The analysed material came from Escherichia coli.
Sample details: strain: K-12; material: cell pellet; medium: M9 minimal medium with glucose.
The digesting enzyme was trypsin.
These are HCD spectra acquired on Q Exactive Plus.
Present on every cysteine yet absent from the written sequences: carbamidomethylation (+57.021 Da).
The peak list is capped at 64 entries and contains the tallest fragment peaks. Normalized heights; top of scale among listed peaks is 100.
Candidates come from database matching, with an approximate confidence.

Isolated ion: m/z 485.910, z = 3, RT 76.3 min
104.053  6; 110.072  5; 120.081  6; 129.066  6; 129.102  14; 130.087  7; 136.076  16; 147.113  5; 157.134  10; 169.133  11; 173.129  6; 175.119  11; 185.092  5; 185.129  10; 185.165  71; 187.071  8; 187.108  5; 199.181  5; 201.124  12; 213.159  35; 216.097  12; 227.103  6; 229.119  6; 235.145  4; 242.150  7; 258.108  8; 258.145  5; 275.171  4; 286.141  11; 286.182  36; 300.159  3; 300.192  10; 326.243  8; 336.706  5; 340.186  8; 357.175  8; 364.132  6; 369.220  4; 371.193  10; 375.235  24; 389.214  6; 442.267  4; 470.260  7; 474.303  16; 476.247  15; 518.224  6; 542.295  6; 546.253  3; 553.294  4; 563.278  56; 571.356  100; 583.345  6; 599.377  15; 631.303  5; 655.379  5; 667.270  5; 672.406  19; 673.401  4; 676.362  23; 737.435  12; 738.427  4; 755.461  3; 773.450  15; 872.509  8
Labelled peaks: 104.05 = M immonium; 129.10 = y1-H2O; 130.09 = y1-NH3; 136.08 = Y immonium; 147.11 = y1; 258.15 = y2-NH3; 275.17 = y2; 364.13 = b3-H2O; 389.21 = y3; 476.25 = y4; 546.25 = y5-NH3; 563.28 = y5; 667.27 = b6; 676.36 = y6
Best hit: MSYVEGLLSSNQK
Reliability: 0.99
Elemental formula: C62H102N16O22S
Monoisotopic mass: 1454.7075 Da
Explained intensity: 22%
Protein's organism: Escherichia coli
Observed mass: 1454.708 Da